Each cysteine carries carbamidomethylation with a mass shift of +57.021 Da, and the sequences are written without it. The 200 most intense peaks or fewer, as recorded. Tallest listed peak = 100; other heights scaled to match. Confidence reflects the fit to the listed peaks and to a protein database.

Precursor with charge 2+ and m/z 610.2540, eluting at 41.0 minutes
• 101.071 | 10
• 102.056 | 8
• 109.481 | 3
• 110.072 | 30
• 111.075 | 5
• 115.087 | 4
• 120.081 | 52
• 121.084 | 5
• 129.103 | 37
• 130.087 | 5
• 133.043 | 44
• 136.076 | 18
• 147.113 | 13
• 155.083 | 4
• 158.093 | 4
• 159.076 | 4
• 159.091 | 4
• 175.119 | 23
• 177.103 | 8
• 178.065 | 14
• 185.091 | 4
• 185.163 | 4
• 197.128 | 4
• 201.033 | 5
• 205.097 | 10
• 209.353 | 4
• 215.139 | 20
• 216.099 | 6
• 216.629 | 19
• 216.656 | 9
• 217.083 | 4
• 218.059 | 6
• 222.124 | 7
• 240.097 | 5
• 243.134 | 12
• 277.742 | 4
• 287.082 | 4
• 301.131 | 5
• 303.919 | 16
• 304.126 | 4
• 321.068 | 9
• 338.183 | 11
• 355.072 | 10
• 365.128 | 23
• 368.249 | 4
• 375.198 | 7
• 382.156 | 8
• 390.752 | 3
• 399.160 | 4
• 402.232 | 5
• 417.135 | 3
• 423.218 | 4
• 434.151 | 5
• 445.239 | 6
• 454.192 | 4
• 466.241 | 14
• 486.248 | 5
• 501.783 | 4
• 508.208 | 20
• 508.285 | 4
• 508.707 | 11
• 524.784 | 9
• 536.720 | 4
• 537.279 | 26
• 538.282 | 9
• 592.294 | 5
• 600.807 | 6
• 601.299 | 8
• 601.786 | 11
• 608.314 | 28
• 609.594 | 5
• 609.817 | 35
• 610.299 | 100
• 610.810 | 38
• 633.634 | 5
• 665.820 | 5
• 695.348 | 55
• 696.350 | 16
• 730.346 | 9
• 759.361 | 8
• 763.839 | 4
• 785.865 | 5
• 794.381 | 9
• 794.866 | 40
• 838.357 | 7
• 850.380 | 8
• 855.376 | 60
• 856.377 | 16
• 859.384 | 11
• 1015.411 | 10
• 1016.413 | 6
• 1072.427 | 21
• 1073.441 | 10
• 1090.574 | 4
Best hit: FGCCSAAQYR
Confidence: secure
Mods: only the fixed ones
Calculated mass: 1218.4910 Da
Bond coverage: 9 of 9
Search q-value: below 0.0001
From protein: Diacylglycerol lipase-beta (Daglb, Q91WC9)
Protein's organism: Mus musculus
Labelled peaks: 175.119 -> y1; 338.183 -> y2; 466.241 -> y3; 537.279 -> y4; 608.314 -> y5; 695.348 -> y6; 855.376 -> y7; 1015.411 -> y8; 508.208 -> y8^2+; 1072.427 -> y9; 536.720 -> y9^2+; 205.097 -> b2; 365.128 -> b3; 158.093 -> y1-17; 838.357 -> y7-17; 177.103 -> a2; 159.076 -> internal SA; 218.059 -> internal GC; 321.068 -> internal CC; 101.071 -> immonium Q; 120.081 -> immonium F; 133.043 -> immonium C(cam); 136.076 -> immonium Y; 121.084 -> immonium F isotope; 508.707 -> y8^2+ isotope; 538.282 -> y4 isotope; 696.350 -> y6 isotope; 856.377 -> y7 isotope; 1016.413 -> y8 isotope

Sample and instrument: The sample derives from Mus musculus. Protease used: trypsin. Instrument: Q Exactive HF-X; fragmentation: HCD.